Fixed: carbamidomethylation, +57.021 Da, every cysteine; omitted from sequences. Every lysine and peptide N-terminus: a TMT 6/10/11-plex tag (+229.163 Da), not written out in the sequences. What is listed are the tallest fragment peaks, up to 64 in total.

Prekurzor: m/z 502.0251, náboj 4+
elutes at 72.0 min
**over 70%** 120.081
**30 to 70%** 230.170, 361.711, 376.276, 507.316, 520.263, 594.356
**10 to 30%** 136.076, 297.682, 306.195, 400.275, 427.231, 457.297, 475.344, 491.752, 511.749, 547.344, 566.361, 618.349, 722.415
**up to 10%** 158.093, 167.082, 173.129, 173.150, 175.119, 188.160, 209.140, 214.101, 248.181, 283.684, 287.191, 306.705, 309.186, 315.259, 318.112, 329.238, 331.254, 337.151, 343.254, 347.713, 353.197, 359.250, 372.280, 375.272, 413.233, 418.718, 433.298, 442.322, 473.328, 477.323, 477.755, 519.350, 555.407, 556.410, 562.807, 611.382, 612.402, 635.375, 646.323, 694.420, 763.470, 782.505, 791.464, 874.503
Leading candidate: LNHQMEGLAFQMK
Assignment confidence: confident, 99%
Monoisotopic mass: 2004.0691 Da; Error: +1.1 ppm; Share of listed intensity explained: 67%; Backbone bonds with an ion: 10 of 12; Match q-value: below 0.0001; Species: Mus musculus
Peak labels: imm. F = 120.081, whole tag = 230.170, b3 2+ = 297.682, a1 = 315.259, int. MEG = 318.112, b1 = 343.254, b4-NH3 2+ = 353.197, y1-NH3 = 359.250, b4 2+ = 361.711, y1 = 376.276, b5-NH3 2+ = 418.718, b5 2+ = 427.231, b2 = 457.297, b6 2+ = 491.752, y2 = 507.316, b7-NH3 2+ = 511.749, b7 2+ = 520.263, a3 = 566.361, b3 = 594.356, y3-NH3 = 618.349, y3 = 635.375, a4 = 694.420, b4 = 722.415

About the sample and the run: The sample under study is from Mus musculus. The sample: material: liver. The sample was digested using trypsin. The instrument in this experiment was Q Exactive HF.